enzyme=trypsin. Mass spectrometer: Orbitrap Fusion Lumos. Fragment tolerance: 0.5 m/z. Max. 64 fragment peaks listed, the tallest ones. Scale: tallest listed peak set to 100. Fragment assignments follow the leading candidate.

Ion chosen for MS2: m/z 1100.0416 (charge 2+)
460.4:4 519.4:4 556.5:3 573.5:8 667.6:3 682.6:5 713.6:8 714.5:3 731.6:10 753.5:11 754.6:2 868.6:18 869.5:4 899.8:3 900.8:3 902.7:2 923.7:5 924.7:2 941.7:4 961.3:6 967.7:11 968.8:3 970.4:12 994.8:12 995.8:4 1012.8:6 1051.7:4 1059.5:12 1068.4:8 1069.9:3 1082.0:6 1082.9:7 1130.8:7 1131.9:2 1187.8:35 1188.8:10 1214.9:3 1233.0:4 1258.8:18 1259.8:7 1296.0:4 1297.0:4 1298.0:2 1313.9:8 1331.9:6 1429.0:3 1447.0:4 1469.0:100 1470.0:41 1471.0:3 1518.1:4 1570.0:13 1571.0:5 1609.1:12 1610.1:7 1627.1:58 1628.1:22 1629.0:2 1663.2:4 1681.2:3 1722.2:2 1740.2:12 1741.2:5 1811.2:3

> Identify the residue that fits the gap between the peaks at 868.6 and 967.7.
That is a gap of 99.1, so it matches valine (V) (residue mass 99.1).

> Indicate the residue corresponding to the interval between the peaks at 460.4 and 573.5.
A difference of 113.1 is observed; it matches leucine or isoleucine (L/I), residue mass 113.1.

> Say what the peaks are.
m/z 460.4: b4
m/z 519.4: y4
m/z 556.5: b5-NH3
m/z 573.5: b5
m/z 682.6: y5
m/z 713.6: b7-H2O
m/z 731.6: b7
m/z 753.5: y6
m/z 754.6: y6 iso1
m/z 868.6: y7
m/z 869.5: y7 iso1
m/z 923.7: b9-H2O
m/z 941.7: b9
m/z 967.7: y8
m/z 968.8: y8 iso1
m/z 970.4: y18 2+
m/z 994.8: b10-H2O
m/z 1012.8: b10
m/z 1051.7: b11-H2O
m/z 1069.9: b11
m/z 1130.8: y9
m/z 1131.9: y9 iso1
m/z 1187.8: y10
m/z 1188.8: y10 iso1
m/z 1214.9: b12-H2O
m/z 1233.0: b12
m/z 1258.8: y11
m/z 1259.8: y11 iso1
m/z 1313.9: b13-H2O
m/z 1331.9: b13
m/z 1429.0: b14-H2O
m/z 1447.0: b14
m/z 1469.0: y13
m/z 1470.0: y13 iso1
m/z 1518.1: b15
m/z 1570.0: y14
m/z 1571.0: y14 iso1
m/z 1609.1: y15-H2O
m/z 1610.1: y15-H2O iso1
m/z 1627.1: y15
m/z 1628.1: y15 iso1
m/z 1663.2: b16-H2O
m/z 1681.2: b16
m/z 1722.2: y16-H2O
m/z 1740.2: y16
m/z 1741.2: y16 iso1
m/z 1811.2: y17

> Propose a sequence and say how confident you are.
{"LM[Oxidation]QAIGTPLAGYVDAYNETR": 0.99}